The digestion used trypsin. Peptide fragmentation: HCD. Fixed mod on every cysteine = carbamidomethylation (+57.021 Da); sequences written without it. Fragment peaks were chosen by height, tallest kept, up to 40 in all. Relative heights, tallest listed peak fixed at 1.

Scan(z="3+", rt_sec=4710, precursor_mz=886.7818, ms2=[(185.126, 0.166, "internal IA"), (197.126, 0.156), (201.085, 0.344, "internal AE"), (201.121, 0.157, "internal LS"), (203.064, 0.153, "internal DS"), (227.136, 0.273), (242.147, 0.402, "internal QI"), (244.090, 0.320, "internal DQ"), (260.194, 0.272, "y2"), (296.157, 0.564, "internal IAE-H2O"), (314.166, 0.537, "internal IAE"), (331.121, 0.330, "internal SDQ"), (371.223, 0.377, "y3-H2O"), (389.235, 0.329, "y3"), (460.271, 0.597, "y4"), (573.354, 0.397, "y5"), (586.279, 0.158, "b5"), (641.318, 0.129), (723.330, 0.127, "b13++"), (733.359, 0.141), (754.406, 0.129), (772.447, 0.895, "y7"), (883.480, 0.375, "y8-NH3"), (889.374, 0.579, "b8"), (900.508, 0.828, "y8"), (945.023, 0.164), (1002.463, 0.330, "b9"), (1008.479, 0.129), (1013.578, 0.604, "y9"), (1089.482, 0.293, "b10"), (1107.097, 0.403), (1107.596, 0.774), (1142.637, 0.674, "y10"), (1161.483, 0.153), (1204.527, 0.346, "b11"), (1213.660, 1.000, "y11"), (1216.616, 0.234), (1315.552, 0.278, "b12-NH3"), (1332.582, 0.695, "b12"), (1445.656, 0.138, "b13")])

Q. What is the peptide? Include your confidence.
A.
#1 [Carbamyl]-KLEGDSTDLSDQIAELQAQIAELK - very strong, 99%

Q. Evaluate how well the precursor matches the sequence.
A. From the calculated m/z, 886.7871, an error of -6.0 ppm follows.

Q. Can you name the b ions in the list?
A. b5, b8, b9, b10, b11, b12 and b13.

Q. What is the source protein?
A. Myosin-9 (MYH9, P35579), residues 1052 to 1075.

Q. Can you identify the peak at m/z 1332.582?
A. That peak, m/z 1332.582, is b12: the first 12 residues (KLEGDSTDLSDQ), charge 1+.